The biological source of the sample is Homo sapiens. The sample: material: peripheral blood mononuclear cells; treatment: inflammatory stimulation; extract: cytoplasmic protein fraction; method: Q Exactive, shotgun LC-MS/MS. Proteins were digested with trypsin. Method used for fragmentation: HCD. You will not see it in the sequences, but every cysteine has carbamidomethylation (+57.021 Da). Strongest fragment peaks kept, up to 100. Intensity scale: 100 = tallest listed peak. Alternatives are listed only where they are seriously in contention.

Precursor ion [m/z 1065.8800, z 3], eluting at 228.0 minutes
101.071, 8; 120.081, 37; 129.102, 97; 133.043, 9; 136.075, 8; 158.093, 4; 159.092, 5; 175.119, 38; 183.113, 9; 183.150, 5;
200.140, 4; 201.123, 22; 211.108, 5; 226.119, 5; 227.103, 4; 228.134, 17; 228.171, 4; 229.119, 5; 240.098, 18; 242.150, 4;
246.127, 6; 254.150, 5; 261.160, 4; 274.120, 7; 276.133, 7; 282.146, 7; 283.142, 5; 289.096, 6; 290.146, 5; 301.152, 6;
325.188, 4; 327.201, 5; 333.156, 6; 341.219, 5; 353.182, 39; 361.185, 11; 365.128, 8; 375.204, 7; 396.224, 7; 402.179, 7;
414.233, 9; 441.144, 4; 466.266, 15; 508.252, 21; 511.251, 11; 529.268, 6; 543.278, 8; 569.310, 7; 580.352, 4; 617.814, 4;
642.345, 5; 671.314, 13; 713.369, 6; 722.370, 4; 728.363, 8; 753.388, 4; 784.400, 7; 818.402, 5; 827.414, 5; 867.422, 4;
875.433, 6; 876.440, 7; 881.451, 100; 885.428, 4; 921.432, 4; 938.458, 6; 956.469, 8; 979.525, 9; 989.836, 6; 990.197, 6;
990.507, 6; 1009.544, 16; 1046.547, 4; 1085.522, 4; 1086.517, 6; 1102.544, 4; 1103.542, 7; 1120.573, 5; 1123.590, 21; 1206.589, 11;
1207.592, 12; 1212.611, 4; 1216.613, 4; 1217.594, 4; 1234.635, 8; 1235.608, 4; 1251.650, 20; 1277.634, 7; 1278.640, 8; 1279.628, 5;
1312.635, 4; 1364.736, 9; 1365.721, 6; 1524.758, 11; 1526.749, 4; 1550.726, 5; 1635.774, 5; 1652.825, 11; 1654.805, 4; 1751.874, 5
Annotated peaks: 881.45 y7, 175.12 y1, 120.08 imm F, 201.12 a2, 1123.59 y9, 508.25 y4, 1251.65 y10, 228.13 int LN, 1009.54 y8, 671.31 y5, 511.25 b5-H2O, 1524.76 y12, 1652.83 y13, 361.19 y3, 414.23 b4, 133.04 imm C(cam), 1364.74 y11, 956.47 b9, 1234.64 y10-NH3, 101.07 imm Q, 136.08 imm Y, 375.20 int FLN, 876.44 y14^2, 784.40 y6, 274.12 int CI, 1103.54 b10, 396.22 b4-H2O, 402.18 int QCI, 529.27 b5, 246.13 int CI-CO, 301.15 int KGD, 333.16 int NAF, 713.37 b13-H2O^2, 938.46 b9-H2O, 1086.52 b10-NH3, 289.10 int QC, 341.22 int LNL, 1751.87 y14, 642.35 b6, 818.40 y13-NH3^2, 211.11 b2-H2O, 327.20 int NLV, 229.12 b2, 290.15 y2, 1635.77 y13-NH3, 827.41 b15-NH3^2, 200.14 int LN-CO, 1046.55 y17^2, 158.09 y1-NH3, 885.43 b8, 1085.52 b10-H2O, 867.42 b8-H2O, 228.17 int VK, 261.16 int FL, 753.39 b7-H2O, 1312.64 b12-H2O, 617.81 y10-NH3^2, 1212.61 y20^2, 242.15 int IQ, 1216.61 b11, 722.37 b13^2
Match: EVKGDLENAFLNLVQCIQNKPLYFADR selected as M+1
Chance of being right: 60%
Alternative assignments: EVKGDLENAFLN[Deamidated]LVQCIQNKPLYFADR [25%]
Species: Homo sapiens
Neutral mass: 3194.618 Da (M+1 peak)